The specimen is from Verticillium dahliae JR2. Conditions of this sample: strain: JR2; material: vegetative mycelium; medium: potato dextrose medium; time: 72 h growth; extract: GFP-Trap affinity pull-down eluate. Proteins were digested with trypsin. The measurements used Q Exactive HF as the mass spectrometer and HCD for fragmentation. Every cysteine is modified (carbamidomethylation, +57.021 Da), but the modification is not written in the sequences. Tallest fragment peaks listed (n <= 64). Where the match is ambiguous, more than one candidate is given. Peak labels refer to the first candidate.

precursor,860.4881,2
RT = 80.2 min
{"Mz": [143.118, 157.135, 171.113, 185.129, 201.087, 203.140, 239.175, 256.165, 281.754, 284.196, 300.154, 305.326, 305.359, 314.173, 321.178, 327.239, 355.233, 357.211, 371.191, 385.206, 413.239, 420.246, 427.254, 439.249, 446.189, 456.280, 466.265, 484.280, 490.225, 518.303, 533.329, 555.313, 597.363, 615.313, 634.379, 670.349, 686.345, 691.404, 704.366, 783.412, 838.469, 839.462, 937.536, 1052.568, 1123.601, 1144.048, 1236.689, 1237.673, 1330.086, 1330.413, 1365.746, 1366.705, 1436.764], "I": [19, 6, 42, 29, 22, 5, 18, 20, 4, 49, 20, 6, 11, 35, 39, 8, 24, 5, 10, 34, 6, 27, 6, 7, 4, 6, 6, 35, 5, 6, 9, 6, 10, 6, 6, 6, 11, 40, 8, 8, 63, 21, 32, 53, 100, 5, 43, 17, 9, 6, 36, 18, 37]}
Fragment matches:
y3 +SSK 321.18
y4 +V 420.25
y5 +L 533.33
y6 +T 634.38
y7 +G 691.40
y8 +F 838.47
y9 +V 937.54
y10 +D 1052.57
y11 +A 1123.60
y12 +I 1236.69
y13 +E 1365.75
y14 +A 1436.76
b2 +VA 171.11
b3 +L 284.20
b4 +A 355.23
b5 +E 484.28
b6 +I 597.36
b5-H2O 466.27
a2 143.12
a4 327.24
a5 456.28
AL-CO internal 157.14
AL internal 185.13
AE internal 201.09
ALA internal 256.17
IAD internal 300.15
LAE internal 314.17
LAEI internal 427.25
Top candidate: VALAEIADVFGTLVSSK
Match probability: 90%
Mods: none | Monoisotopic mass: 1718.9455 Da | Error: +9.4 ppm | Protein match: Isochorismatase-like domain-containing protein (BJF96_g6706, A0A2J8BZ18) | Order taken from the database: V1-A2, S15-K17